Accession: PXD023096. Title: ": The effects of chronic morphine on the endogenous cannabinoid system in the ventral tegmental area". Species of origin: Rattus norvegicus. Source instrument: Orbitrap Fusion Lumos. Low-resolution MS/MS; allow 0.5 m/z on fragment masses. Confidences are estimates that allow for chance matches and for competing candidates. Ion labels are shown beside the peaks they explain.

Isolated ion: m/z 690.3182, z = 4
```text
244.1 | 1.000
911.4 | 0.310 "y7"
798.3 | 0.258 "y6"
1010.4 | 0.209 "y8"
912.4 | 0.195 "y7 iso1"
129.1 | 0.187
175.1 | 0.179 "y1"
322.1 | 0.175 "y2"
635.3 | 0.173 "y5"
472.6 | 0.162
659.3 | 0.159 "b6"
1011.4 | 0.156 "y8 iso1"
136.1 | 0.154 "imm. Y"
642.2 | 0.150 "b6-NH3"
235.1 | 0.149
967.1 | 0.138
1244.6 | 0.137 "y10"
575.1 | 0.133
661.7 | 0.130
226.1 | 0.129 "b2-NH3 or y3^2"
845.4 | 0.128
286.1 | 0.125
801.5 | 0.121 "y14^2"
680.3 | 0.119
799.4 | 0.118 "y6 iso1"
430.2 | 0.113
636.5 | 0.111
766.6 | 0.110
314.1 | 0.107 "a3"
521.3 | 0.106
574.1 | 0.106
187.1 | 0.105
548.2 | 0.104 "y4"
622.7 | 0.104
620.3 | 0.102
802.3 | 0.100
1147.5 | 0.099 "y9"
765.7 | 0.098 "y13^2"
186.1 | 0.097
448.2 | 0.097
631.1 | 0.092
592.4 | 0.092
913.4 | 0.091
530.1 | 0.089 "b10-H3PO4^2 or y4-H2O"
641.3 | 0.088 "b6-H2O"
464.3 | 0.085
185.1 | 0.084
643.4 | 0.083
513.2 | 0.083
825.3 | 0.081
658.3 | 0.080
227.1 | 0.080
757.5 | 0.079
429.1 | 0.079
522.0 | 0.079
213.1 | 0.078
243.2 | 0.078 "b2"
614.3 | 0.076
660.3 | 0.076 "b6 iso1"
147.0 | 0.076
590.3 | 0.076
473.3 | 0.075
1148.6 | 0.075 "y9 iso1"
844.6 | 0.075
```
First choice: KNVTESPS[+79.9663]FSAGDNPHVLYSPEFR
Match probability: 0.60
Other contenders: KNVTESPSFS[+79.9663]AGDNPHVLYSPEFR 0.15; KNVTES[+79.9663]PSFSAGDNPHVLYSPEFR 0.15; KNVT[+79.9663]ESPSFSAGDNPHVLYSPEFR 0.05
Same sequence; the site is what is uncertain.
From protein: Myelin-associated glycoprotein (Mag, P07722) | Position in protein: 540-563 | Species: Rattus norvegicus